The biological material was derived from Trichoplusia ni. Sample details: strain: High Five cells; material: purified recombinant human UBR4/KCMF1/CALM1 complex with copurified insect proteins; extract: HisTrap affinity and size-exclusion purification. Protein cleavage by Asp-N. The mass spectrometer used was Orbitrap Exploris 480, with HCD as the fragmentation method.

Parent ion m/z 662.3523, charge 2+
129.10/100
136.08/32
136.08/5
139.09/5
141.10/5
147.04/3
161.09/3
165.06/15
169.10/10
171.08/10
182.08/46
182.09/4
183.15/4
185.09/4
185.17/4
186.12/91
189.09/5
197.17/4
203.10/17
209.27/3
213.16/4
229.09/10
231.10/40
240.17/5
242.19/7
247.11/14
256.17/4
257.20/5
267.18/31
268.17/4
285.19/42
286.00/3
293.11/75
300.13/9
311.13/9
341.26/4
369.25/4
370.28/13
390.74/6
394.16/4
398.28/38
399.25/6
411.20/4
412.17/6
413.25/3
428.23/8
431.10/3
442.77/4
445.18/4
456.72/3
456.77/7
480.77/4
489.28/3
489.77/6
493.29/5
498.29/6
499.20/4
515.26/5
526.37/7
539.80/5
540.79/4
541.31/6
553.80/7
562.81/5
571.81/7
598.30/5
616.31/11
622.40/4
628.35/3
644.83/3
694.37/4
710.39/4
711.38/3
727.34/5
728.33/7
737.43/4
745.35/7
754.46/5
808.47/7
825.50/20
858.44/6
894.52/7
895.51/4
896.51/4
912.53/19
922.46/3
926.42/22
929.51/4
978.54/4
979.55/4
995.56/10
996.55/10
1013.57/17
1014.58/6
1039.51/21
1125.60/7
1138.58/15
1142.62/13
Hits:
  GKVIKNNASTEY | high
Mods: none
Formula: C57H94N16O20
Share of listed intensity explained: 69%
Bonds covered: 9 of 11
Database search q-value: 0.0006
From protein: 60S ribosomal protein L3 (LOC113506956, A0A7E5WYP5)
Organism: Trichoplusia ni
Neutral mass: 1322.690 Da
Order not shown by the fragments: G1-K2
Peak assignments: 182.08 -> y1 | 311.13 -> y2 | 412.17 -> y3 | 499.20 -> y4 | 926.42 -> y8 | 1039.51 -> y9 | 1138.58 -> y10 | 186.12 -> b2 | 285.19 -> b3 | 398.28 -> b4 | 526.37 -> b5 | 754.46 -> b7 | 825.50 -> b8 | 413.25 -> b8^2+ | 912.53 -> b9 | 456.77 -> b9^2+ | 1013.57 -> b10 | 1142.62 -> b11 | 571.81 -> b11^2+ | 293.11 -> y2-H2O | 394.16 -> y3-H2O | 169.10 -> b2-NH3 | 267.18 -> b3-H2O | 268.17 -> b3-NH3 | 622.40 -> b6-H2O | 737.43 -> b7-NH3 | 808.47 -> b8-NH3 | 894.52 -> b9-H2O | 895.51 -> b9-NH3 | 995.56 -> b10-H2O | 996.55 -> b10-NH3 | 498.29 -> b10-H2O^2+ | 1125.60 -> b11-NH3 | 562.81 -> b11-H2O^2+ | 257.20 -> a3 | 370.28 -> a4 | 161.09 -> ST-CO internal | 171.08 -> ST-H2O internal | 185.17 -> VI-CO internal | 189.09 -> ST internal | 203.10 -> TE-CO internal | 213.16 -> VI internal | 229.09 -> NN internal | 231.10 -> TE internal | 242.19 -> IK internal | 300.13 -> NNA internal | 341.26 -> KVI internal | 428.23 -> KNNA internal | 136.08 -> imm Y | 896.51 -> b9-NH3 M+1